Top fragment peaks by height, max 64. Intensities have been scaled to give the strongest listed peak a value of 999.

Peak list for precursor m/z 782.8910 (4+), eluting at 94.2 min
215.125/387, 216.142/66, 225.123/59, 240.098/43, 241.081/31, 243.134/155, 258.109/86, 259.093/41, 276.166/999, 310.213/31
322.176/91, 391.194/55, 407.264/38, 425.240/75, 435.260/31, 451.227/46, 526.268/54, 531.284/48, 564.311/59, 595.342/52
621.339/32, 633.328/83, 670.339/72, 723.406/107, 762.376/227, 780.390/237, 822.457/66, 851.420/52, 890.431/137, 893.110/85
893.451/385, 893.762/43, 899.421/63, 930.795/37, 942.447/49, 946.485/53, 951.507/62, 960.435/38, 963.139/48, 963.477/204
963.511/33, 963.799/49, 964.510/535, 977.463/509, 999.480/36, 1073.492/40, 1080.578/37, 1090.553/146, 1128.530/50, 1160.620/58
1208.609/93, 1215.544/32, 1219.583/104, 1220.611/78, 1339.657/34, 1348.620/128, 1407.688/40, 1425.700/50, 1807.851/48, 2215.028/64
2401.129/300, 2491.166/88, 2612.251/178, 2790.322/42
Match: ELPIWELRDGLEESLEELSQENKDTR, probable
Elemental formula: C134H214N36O50
Calculated monoisotopic mass: 3127.5310 Da
Precursor error: +1.3 ppm
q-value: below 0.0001
Observed mass: 3127.535 Da
Order taken from the database: E1-L2, P3-L15, N22-K23, T25-R26
Matched peaks: 225.123 is b2-H2O, 243.134 is b2, 276.166 is y2, 322.176 is b3-H2O, 391.194 is y3, 435.260 is b4-H2O, 526.268 is int(PIWE), 621.339 is b5-H2O, 633.328 is y5, 762.376 is y6, 890.431 is y7, 946.485 is b16-H2O(2+), 960.435 is y8-NH3, 977.463 is y8, 1090.553 is y9, 1219.583 is y10, 1348.620 is y11

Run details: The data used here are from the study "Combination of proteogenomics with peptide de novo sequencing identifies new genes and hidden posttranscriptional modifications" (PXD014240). The sample comes from Sordaria macrospora. The proteins had been digested by trypsin.